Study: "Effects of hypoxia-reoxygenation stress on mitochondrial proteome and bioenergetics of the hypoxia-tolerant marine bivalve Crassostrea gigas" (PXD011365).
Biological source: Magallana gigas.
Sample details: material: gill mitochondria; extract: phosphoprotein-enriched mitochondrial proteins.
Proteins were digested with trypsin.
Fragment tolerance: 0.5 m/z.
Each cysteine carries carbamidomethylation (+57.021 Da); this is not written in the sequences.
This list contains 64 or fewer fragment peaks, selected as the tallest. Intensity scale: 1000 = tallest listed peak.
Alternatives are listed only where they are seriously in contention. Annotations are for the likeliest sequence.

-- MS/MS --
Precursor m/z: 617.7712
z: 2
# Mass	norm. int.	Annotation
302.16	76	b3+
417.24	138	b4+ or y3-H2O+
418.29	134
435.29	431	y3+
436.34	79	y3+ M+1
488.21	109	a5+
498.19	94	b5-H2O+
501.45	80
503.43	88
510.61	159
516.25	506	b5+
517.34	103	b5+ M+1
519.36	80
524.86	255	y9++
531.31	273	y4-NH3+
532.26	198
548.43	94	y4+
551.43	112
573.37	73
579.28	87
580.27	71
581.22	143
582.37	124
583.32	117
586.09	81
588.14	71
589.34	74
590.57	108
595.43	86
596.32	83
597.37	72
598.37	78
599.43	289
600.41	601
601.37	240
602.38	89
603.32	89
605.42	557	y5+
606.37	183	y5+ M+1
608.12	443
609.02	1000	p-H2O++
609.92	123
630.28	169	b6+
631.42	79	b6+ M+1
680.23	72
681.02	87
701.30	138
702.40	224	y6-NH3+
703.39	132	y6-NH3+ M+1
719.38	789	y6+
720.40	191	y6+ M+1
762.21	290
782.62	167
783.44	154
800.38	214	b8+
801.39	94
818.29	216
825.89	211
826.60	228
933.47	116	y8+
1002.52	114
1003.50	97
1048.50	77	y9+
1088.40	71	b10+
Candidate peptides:
  DADDVNGLCQK (near certain)
Elemental formula: C48H79N15O21S; Calculated mass: 1233.5296 Da; Explained intensity: 50%; Bond coverage: 7 of 10; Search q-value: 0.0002; Species: Magallana gigas; Neutral mass: 1233.528 Da; Stretches of unproven order: D1-A2, D4-V5, C9-Q10